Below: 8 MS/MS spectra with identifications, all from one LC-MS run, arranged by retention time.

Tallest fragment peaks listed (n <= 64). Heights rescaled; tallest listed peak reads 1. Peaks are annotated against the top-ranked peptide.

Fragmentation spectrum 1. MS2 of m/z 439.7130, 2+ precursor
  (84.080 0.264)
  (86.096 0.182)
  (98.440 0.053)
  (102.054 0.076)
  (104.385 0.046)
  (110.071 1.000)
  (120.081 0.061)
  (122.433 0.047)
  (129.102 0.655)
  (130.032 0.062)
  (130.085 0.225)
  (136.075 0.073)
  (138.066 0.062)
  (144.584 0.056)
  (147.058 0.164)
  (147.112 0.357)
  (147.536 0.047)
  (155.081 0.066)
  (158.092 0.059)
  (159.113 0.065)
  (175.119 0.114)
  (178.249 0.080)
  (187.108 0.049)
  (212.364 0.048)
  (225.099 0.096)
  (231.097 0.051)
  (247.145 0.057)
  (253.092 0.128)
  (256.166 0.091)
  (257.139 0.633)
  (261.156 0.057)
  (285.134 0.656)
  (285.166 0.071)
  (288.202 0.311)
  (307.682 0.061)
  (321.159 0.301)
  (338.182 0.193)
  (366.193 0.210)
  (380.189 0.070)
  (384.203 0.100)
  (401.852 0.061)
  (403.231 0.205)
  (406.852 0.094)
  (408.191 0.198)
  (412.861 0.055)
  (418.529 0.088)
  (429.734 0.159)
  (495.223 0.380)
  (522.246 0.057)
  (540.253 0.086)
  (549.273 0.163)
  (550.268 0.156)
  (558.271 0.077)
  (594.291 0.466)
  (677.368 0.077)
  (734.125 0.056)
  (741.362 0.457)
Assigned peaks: 147.11 = y(1) +K, 321.16 = y(2) +C[+71.0371], 408.19 = y(3) +S, 495.22 = y(4) +S, 594.29 = y(5) +V, 741.36 = y(6) +F, 285.13 = b(2) +HF, 384.20 = b(3) +V, 558.27 = b(5) +SS, 129.10 = y(1)-H2O, 130.09 = y(1)-NH3, 366.19 = b(3)-H2O, 540.25 = b(5)-H2O, 257.14 = a(2), 159.11 = int. VS-CO, 187.11 = int. VS, 247.15 = int. FV, 84.08 = imm K-NH3, 110.07 = imm H, 120.08 = imm F
Top hit: HFVSSC[+71.0371]K, probability 90%

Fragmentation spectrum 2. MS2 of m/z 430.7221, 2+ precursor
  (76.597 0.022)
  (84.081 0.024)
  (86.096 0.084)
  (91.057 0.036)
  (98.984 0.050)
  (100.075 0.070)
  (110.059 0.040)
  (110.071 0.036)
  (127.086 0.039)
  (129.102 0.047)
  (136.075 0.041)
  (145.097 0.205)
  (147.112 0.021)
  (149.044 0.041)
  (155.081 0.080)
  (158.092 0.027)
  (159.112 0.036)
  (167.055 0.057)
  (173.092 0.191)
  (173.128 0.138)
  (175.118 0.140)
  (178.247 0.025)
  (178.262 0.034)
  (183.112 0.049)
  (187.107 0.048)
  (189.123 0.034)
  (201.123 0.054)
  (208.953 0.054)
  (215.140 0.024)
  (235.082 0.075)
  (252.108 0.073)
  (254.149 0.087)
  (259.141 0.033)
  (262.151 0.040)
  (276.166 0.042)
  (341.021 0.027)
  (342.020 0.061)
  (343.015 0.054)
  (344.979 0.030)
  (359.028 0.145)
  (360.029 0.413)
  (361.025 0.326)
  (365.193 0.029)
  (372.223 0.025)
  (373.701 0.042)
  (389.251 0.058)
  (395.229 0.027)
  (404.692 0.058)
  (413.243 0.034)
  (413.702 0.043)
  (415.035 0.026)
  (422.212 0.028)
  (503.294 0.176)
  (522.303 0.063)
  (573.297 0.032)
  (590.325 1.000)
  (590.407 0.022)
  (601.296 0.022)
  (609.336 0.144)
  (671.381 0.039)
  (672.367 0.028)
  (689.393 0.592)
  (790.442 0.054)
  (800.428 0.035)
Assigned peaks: 175.12 = y(1) +R, 262.15 = y(2) +S, 522.30 = y(4) +FI, 609.34 = y(5) +S, 373.70 = y(6)²⁺ +H, 252.11 = b(2) +NH, 158.09 = y(1)-NH3, 235.08 = b(2)-NH3, 422.21 = prec-NH3²⁺, 86.10 = imm L/I, 110.07 = imm H
Top hit: NHSFISR, probability 90%
Modified residues: none | Molecular formula: C37H57N13O11 | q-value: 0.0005 | Residues the ladder does not order: F4-I5

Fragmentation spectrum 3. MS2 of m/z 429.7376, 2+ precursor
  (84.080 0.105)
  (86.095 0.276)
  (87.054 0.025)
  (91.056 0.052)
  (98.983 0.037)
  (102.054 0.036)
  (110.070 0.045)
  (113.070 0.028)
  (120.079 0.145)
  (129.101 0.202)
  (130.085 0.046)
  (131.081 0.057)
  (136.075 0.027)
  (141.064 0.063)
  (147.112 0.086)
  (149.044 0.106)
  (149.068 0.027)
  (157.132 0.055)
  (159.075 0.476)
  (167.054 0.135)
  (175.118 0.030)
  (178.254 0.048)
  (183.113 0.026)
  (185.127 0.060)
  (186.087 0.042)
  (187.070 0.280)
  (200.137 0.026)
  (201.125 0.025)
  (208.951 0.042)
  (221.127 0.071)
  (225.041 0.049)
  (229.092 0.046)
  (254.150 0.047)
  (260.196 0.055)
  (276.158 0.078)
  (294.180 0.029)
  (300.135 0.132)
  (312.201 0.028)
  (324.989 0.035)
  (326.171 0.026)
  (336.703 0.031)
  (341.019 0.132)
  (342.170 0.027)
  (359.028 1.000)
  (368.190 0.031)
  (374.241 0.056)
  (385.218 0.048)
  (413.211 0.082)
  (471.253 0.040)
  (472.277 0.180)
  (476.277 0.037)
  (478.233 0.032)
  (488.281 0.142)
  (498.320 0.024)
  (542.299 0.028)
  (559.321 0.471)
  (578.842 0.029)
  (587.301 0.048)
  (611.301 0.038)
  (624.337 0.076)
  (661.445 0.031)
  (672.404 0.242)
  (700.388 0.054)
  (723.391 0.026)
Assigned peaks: 147.11 = y(1) +K, 260.20 = y(2) +I, 374.24 = y(3) +N, 488.28 = y(4) +N, 559.32 = y(5) +A, 672.40 = y(6) +L, 336.70 = y(6)²⁺, 187.07 = b(2) +DA, 129.10 = y(1)-H2O, 130.09 = y(1)-NH3, 471.25 = y(4)-NH3, 542.30 = y(5)-NH3, 159.08 = a(2), 413.21 = int. LANN, 84.08 = imm K-NH3, 86.10 = imm L/I, 87.05 = imm N
Top hit: DALANNIK, probability 99%
Modified residues: none | Molecular formula: C36H63N11O13 | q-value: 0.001 | Residues the ladder does not order: D1-A2

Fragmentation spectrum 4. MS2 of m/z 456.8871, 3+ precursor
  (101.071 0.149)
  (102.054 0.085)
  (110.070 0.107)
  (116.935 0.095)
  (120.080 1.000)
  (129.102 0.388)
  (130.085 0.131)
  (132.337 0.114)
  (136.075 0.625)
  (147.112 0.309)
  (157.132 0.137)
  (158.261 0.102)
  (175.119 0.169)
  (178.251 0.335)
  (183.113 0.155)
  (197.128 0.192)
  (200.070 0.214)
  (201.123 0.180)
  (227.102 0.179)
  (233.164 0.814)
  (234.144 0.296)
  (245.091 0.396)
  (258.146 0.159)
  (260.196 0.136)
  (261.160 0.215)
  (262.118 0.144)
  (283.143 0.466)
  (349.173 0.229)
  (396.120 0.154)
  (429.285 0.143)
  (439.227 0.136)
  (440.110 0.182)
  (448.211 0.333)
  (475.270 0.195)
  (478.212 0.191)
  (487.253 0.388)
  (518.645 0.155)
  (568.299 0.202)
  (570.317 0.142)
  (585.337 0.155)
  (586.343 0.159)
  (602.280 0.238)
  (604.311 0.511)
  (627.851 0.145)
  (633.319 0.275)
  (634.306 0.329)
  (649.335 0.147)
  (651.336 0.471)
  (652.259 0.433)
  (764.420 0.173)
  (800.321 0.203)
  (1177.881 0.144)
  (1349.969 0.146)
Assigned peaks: 147.11 = y(1) +K, 234.14 = y(2) +S, 349.17 = y(3) +D, 478.21 = y(4) +E, 652.26 = y(5) +C[+71.0371], 475.27 = b(5), 604.31 = b(6) +E, 129.10 = y(1)-H2O, 130.09 = y(1)-NH3, 102.05 = imm E, 120.08 = imm F
Top hit: KFAAGELC[+71.0371]EDSK, probability 90%

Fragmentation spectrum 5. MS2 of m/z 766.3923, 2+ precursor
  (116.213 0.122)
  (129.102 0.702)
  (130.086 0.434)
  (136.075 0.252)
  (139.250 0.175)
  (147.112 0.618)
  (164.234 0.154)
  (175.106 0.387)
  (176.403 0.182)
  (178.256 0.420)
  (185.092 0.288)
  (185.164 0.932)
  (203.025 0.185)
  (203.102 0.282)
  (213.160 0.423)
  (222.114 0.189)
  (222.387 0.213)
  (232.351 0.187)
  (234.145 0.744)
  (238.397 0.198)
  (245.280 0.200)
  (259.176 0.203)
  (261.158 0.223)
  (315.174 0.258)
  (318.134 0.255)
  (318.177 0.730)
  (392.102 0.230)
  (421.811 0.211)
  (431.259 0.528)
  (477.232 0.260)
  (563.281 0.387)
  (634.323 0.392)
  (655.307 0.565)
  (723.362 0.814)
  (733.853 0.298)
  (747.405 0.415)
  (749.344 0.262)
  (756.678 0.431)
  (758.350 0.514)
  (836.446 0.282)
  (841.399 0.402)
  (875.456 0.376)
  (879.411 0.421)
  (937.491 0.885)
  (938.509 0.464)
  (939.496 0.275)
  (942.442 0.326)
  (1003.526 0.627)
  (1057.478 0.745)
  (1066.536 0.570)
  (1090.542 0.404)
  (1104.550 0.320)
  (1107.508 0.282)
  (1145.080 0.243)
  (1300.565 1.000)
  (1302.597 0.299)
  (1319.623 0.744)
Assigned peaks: 147.11 = y(1) +K, 563.28 = y(4) +EC[+71.0371]I, 634.32 = y(5) +A, 747.41 = y(6) +L, 875.46 = y(7) +Q, 1003.53 = y(9) +GA, 1090.54 = y(10) +S, 1319.62 = y(12) +DN, 213.16 = b(2) +VI, 129.10 = y(1)-H2O, 130.09 = y(1)-NH3, 1302.60 = y(12)-NH3, 185.16 = a(2)
Top hit: VIDNSGAQLAEC[+71.0371]IK, probability 90%

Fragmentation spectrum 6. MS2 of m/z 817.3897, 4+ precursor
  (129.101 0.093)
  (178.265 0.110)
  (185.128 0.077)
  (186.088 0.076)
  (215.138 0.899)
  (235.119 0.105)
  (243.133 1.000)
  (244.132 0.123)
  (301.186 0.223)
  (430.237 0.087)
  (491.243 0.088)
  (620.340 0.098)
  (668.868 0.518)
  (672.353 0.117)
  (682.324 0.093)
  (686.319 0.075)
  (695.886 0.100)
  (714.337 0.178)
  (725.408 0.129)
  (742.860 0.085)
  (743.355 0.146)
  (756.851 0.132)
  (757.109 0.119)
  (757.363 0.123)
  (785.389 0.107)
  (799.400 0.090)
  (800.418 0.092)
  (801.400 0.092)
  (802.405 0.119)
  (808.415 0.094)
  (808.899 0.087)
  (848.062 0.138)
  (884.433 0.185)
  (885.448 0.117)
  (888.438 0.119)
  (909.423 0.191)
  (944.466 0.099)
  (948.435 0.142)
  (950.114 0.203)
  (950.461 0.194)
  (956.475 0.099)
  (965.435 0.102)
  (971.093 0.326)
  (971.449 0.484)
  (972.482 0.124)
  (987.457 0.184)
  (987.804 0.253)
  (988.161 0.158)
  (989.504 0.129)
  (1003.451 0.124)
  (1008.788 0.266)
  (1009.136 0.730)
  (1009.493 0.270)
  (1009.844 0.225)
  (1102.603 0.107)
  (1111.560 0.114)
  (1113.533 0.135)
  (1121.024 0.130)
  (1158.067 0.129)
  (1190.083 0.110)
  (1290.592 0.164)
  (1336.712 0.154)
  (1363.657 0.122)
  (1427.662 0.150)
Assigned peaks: 301.19 = y(3) +GPK, 430.24 = y(4) +E, 672.35 = y(6) +EI, 801.40 = y(7) +E, 948.44 = y(8) +M[Oxidation], 1290.59 = y(11) +DNI, 1427.66 = y(12) +H, 714.34 = y(12)²⁺, 1121.02 = y(19)²⁺, 909.42 = y(23)³⁺, 243.13 = b(2) +LE, 1113.53 = b(10), 129.10 = y(1)-H2O, 884.43 = y(8)-CH4SO, 1111.56 = y(10)-CH4SO, 1363.66 = y(12)-CH4SO, 1009.49 = b(9)-NH3, 215.14 = a(2)
Top hit: LELGQGQYHSIEHYALHDNIM[Oxidation]EEIEGPK, probability 90%
Modified residues: oxidation on M21 | Molecular formula: C143H216N38O48S | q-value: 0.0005 | Residues the ladder does not order: L1-E2, L3-Q5, G6-H9, I11-L16, D18-I20, E23-I24, G26-K28

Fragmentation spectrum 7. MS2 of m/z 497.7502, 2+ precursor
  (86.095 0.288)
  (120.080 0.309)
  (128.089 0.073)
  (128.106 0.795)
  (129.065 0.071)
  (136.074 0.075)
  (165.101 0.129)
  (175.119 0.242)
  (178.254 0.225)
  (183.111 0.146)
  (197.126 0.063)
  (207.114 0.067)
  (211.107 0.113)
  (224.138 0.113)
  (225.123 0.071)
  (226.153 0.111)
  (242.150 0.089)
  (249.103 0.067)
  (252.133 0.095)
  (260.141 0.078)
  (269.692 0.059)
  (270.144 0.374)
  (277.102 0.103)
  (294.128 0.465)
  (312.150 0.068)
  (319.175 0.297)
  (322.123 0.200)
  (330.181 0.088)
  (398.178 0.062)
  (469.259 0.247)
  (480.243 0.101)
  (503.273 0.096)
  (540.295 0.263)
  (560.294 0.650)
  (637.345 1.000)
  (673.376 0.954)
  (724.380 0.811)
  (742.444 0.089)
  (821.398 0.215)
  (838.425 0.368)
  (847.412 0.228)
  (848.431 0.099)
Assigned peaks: 175.12 = y(1) +R, 503.27 = y(4) +AAW, 560.29 = y(5) +G, 673.38 = y(6) +L, 322.12 = b(2) +FC[+71.0371], 294.13 = a(2), 242.15 = int. LGA, 86.10 = imm L/I, 120.08 = imm F
Top hit: FC[+71.0371]LGAAWR, probability 90%

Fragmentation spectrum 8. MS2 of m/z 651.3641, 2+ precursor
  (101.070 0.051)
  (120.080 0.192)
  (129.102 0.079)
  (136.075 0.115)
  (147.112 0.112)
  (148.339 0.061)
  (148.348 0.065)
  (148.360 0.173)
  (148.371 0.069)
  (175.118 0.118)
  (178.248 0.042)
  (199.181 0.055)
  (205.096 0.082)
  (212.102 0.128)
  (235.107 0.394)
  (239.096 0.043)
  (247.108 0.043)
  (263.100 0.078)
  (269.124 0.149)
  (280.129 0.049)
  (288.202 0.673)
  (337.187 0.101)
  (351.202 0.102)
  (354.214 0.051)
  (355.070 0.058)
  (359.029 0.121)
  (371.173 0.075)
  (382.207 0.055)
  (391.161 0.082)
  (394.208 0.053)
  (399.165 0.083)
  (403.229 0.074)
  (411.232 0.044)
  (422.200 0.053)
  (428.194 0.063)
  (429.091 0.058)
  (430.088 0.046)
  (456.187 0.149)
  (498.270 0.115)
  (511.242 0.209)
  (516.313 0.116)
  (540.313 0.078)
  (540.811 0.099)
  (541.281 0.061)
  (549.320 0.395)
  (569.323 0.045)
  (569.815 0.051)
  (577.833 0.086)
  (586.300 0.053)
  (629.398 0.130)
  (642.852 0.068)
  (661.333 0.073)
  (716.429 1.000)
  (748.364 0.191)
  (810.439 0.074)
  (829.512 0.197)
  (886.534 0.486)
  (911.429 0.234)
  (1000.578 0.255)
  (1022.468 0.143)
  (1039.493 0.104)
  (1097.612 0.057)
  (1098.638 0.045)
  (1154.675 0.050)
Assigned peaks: 175.12 = y(1) +R, 288.20 = y(2) +L, 403.23 = y(3) +D, 516.31 = y(4) +L, 629.40 = y(5) +L, 716.43 = y(6) +S, 829.51 = y(7) +I, 886.53 = y(8) +G, 1000.58 = y(9) +N, 549.32 = y(10)²⁺ +P, 577.83 = y(11)²⁺ +G, 205.10 = b(2) +FG, 586.30 = b(6), 540.31 = y(10)-H2O²⁺, 540.81 = y(10)-NH3²⁺, 569.32 = y(11)-NH3²⁺, 399.17 = b(4)-NH3, 456.19 = b(5)-NH3, 642.85 = prec-NH3²⁺, 212.10 = int. PN, 269.12 = int. GPN, 382.21 = int. PNGI, 120.08 = imm F
Top hit: FGPNGISLLDLR, probability 99%
Modified residues: none | Molecular formula: C59H96N16O17 | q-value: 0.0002 | Residues the ladder does not order: none
Further peaks fit a co-eluting peptide: DFQYSYFGFK (2+, m/z 651.30): 147.11 = y(1), 263.10 = b(2), 351.20 = y(3), 391.16 = b(3), 498.27 = y(4), 661.33 = y(5), 748.36 = y(6), 911.43 = y(7), 1039.49 = y(8)

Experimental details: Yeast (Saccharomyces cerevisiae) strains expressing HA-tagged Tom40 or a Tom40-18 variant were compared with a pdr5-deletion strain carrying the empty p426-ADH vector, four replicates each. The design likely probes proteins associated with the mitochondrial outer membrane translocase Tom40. Conditions of this sample: organism: Saccharomyces cerevisiae. The protease here was trypsin. The method of fragmentation was HCD.